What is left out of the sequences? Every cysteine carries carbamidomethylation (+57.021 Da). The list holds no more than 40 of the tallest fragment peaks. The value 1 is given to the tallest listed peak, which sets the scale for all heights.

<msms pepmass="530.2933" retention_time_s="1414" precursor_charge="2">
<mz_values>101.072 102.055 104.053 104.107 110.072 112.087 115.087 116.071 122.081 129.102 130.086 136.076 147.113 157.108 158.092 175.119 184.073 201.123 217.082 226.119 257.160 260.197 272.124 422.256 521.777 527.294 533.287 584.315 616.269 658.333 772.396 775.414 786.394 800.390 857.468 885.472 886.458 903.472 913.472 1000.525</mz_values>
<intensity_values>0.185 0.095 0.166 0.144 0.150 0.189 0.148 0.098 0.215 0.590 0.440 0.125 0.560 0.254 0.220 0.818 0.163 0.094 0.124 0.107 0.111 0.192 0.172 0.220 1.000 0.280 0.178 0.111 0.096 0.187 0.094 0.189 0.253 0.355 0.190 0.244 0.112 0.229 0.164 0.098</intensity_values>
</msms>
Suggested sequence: RQLEMQVR [99%]
Formula: C43H78N16O13S
Calculated monoisotopic mass: 1058.5655 Da
Matched intensity: 47%
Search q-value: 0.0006
Order taken from the database: L3-E4
Fragment annotation:
| m/z | ion |
|---|---|
| 101.072 | Q immonium |
| 102.055 | E immonium |
| 104.053 | M immonium |
| 112.087 | R-17 immonium |
| 157.108 | y1-18 |
| 158.092 | y1-17 |
| 175.119 | y1 |
| 257.160 | y2-17 |
| 521.777 | prec-17^2 |
| 527.294 | b4 |
| 533.287 | y4 |
| 658.333 | b5 |
| 775.414 | y6 |
| 786.394 | b6 |
| 903.472 | y7 |

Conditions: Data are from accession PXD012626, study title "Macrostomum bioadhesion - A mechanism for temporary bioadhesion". Sample: Macrostomum lignano. The sample: strain: DV1. Cleaved with trypsin. Fragmentation by HCD; spectra measured on Q Exactive.